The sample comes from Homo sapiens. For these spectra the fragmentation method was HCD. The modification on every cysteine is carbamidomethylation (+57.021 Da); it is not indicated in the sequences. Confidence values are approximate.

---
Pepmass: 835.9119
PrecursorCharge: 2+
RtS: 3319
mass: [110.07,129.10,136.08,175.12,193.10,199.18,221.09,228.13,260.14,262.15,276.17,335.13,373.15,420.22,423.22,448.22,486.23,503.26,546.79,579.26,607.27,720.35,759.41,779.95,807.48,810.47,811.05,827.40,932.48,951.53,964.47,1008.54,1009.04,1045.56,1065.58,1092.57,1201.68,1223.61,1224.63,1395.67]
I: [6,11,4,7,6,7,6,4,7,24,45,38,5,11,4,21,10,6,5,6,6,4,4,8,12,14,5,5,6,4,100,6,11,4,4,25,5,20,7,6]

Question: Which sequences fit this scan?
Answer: GYNLMKPFLSEDTR 99%

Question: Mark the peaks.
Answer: 175.12 is y1, 276.17 is y2, 607.27 is y5, 720.35 is y6, 964.47 is y8, 1092.57 is y9, 546.79 is y9++, 1223.61 is y10, 221.09 is b2, 335.13 is b3, 448.22 is b4, 579.26 is b5, 1395.67 is b12, 193.10 is a2, 420.22 is a4, 827.40 is parent-NH3++, 228.13 is int NL, 260.14 is int MK, 136.08 is imm. Y

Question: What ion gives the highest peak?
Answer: m/z 964.47 is assigned as y8, that is, the last 8 residues (PFLSEDTR), charge 1+.

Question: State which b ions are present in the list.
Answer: b2, b3, b4, b5 and b12.